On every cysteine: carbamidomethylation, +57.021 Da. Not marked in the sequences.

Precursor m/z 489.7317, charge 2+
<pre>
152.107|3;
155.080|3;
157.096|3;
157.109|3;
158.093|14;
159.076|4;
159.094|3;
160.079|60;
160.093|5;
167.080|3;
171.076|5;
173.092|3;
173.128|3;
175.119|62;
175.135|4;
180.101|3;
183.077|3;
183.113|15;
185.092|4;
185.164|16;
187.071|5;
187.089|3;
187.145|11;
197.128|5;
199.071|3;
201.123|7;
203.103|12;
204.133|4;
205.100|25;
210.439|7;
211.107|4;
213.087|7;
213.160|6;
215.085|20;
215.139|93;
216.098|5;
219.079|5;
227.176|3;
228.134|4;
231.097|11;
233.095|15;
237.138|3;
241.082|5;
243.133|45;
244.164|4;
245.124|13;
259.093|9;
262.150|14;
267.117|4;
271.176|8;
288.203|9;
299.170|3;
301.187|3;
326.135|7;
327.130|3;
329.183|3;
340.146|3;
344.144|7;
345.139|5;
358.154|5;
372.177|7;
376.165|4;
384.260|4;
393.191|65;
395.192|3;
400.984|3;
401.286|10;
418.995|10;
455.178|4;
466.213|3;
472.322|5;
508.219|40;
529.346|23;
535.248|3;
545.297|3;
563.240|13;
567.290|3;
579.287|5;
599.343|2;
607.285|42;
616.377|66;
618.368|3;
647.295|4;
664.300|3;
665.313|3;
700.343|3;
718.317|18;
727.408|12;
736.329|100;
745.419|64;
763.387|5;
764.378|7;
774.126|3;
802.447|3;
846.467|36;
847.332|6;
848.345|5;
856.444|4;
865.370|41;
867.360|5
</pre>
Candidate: LEEVDMSR
Confidence: 0.99
Not ruled out: none close
Chemical formula: C39H67N11O16S
Calculated monoisotopic mass: 977.4488 Da
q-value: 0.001
Peak identities: 175.119 (y1); 262.150 (y2); 393.191 (y3); 508.219 (y4); 607.285 (y5); 736.329 (y6); 865.370 (y7); 243.133 (b2); 372.177 (b3); 157.109 (y1-H2O); 158.093 (y1-NH3); 245.124 (y2-NH3); 376.165 (y3-NH3); 718.317 (y6-H2O); 848.345 (y7-NH3); 215.139 (a2); 219.079 (MS internal); 231.097 (EE-CO internal); 241.082 (EE-H2O internal); 259.093 (EE internal); 326.135 (EVD-H2O internal); 344.144 (EVD internal); 159.094 (y1-NH3+i)

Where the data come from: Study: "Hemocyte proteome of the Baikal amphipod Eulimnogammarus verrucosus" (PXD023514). The sample: organism: Eulimnogammarus verrucosus; material: hemocytes. Proteins were cut into peptides with trypsin. These spectra were measured on Q Exactive.